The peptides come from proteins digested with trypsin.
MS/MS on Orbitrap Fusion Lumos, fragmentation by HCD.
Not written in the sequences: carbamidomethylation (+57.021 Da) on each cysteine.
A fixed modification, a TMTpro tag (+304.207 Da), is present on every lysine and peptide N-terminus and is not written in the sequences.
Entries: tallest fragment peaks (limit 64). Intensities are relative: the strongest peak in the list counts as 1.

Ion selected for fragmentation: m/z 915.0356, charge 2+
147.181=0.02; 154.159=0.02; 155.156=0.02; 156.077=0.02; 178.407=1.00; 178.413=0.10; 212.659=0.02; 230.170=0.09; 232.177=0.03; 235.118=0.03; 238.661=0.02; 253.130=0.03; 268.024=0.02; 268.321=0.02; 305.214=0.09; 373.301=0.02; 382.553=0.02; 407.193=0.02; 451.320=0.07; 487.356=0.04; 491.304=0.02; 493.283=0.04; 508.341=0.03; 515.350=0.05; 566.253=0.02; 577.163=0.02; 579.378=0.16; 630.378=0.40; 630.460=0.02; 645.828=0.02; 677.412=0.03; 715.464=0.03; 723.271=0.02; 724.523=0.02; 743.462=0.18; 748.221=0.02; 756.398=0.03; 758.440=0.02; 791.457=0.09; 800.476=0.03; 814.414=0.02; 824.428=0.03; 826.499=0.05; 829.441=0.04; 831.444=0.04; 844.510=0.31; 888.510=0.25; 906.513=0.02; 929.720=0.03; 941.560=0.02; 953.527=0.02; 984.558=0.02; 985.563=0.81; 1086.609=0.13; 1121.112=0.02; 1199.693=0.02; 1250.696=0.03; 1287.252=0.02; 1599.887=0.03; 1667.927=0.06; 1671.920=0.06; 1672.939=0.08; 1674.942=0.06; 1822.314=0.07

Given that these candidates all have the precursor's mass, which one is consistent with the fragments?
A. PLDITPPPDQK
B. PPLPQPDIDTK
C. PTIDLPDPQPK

Final answer: A, PLDITPPPDQK. The number of matched b and y ions is 14 for A, 1 for B and 6 for C.

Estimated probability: 99%
Ion assignments: 451.320 y1, 579.378 y2, 791.457 y4, 888.510 y5, 985.563 y6, 493.283 y6++, 1086.609 y7, 1199.693 y8, 515.350 b2, 630.378 b3, 743.462 b4, 844.510 b5, 941.560 b6, 1250.696 b9, 826.499 b5-H2O, 487.356 a2, 715.464 a4, 407.193 int PPPD, 305.214 cleaved tag